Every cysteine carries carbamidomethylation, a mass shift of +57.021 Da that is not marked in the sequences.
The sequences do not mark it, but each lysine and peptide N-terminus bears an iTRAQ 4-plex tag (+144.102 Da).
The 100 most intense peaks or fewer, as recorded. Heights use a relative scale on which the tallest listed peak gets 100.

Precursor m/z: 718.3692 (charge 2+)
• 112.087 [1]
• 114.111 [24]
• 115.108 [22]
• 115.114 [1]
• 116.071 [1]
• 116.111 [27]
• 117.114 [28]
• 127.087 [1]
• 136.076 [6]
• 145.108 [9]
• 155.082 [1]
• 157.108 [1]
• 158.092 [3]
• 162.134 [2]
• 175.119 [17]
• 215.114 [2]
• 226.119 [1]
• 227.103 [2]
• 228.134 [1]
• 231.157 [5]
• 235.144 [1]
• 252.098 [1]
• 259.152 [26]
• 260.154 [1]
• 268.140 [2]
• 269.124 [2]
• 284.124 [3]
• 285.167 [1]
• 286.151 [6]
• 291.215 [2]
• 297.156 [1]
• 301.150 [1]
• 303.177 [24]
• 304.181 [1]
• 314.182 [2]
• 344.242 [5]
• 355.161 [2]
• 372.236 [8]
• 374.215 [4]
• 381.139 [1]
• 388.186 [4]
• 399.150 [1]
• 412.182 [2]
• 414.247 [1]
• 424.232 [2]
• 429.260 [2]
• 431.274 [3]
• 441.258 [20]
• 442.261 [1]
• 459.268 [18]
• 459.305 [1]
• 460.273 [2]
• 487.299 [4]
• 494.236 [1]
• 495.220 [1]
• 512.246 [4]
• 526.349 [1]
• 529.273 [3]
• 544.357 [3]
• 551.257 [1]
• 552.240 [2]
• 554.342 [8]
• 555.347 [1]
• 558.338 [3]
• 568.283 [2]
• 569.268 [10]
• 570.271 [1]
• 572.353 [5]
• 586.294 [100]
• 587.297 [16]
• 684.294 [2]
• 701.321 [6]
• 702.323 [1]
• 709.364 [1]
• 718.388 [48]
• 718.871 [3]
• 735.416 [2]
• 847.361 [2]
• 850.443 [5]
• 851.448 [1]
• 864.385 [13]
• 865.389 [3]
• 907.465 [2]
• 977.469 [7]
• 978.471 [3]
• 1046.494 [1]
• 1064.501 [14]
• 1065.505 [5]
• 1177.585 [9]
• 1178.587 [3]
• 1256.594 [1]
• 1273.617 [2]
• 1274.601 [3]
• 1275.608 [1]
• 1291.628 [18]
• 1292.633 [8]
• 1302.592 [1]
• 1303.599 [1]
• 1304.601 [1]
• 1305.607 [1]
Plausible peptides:
1. NLSIYDGPEQR (prob. 99%)
Modifications: only the fixed ones; Error: +0.9 ppm; Matched intensity: 79%; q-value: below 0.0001; Protein: Electron transfer flavoprotein-ubiquinone oxidoreductase, mitochondrial (Etfdh, Q921G7); Location: 548-558; Measured neutral mass: 1434.724 Da
Peaks accounted for: imm. R-NH3 = 112.087, reporter ion = 114.111, reporter ion = 115.108, reporter ion = 115.114, reporter ion = 116.111, reporter ion = 117.114, int GP-CO = 127.087, imm. Y = 136.076, tag ion = 145.108, int GP = 155.082, y1-H2O = 157.108, y1-NH3 = 158.092, y1 = 175.119, int PE = 227.103, a1 = 231.157, b1 = 259.152, b1 13C = 260.154, int GPE = 284.124, y2-H2O = 285.167, y2-NH3 = 286.151, y2 = 303.177, y2 13C = 304.181, a2 = 344.242, int PEQ = 355.161, b2 = 372.236, int DGPE = 399.150, int GPEQ = 412.182, a3 = 431.274, b3-H2O = 441.258, b3-H2O 13C = 442.261, b3 = 459.268, b3 13C = 460.273, y4-NH3 = 512.246, y4 = 529.273, a4 = 544.357, b4-H2O = 554.342, b4-H2O 13C = 555.347, y5-H2O = 568.283, y5-NH3 = 569.268, y5-NH3 13C = 570.271, b4 = 572.353, y5 = 586.294, y5 13C = 587.297, y6-NH3 = 684.294, y6 = 701.321, y6 13C = 702.323, parent-H2O++ = 709.364, b5 = 735.416, y7-NH3 = 847.361, b6 = 850.443, b6 13C = 851.448, y7 = 864.385, y7 13C = 865.389, b7 = 907.465, y8 = 977.469, y8 13C = 978.471, y9-H2O = 1046.494, y9 = 1064.501, y9 13C = 1065.505, y10 = 1177.585, y10 13C = 1178.587

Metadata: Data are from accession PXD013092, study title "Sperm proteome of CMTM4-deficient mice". The biological material was derived from Mus musculus. Recorded for this sample: material: sperm; itraq mix: Cmtm4 knockout and wild type. Digestion enzyme: trypsin. Acquisition was done on Q Exactive.